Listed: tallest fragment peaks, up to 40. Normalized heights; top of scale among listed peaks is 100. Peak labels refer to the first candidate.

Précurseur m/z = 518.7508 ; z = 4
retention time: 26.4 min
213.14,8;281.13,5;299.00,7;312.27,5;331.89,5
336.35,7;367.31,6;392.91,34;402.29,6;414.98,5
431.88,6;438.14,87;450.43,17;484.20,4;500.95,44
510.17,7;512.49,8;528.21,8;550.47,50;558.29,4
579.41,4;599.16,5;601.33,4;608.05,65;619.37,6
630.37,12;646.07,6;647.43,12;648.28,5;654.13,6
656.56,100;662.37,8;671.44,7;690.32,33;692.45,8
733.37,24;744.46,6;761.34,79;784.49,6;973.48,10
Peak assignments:
- 402.29: y3
- 671.44: y6
- 336.35: y6++
- 784.49: y7
- 392.91: y7++
- 450.43: y8++
- 500.95: y9++
- 550.47: y10++
- 608.05: y11++
- 656.56: y12++
- 438.14: y12+++
- 619.37: b5
- 690.32: b6
- 761.34: b7
- 973.48: b9
- 647.43: y12-H2O++
- 601.33: b5-H2O
- 662.37: a6
- 733.37: a7
Proposed sequence: MDRDTAAPDVTDLPGDRAR
ID confidence: confident
Monoisotopic mass: 2070.9753 Da
Precursor mass error: -0.6 ppm
Share of listed intensity explained: 82%
Neutral mass: 2070.974 Da
Order not fixed by the main ion series: M1-T5, P14-D16, R17-R19

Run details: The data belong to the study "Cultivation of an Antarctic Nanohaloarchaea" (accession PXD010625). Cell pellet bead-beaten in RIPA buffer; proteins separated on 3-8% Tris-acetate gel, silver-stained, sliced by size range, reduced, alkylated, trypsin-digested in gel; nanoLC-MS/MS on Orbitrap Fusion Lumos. The sample: run type: fraction series; organism: Candidatus Nanohaloarchaeum antarcticus with Halorubrum lacusprofundi (enrichment co-culture); material: cells (whole cell protein extract); extract: SDS-PAGE gel slice, in-gel trypsin digest; fraction: gel slice 52-95 kDa. The proteins had been digested by trypsin. For these measurements the instrument was Orbitrap Fusion Lumos. Fragments were measured at unit resolution, so match them within 0.5 m/z.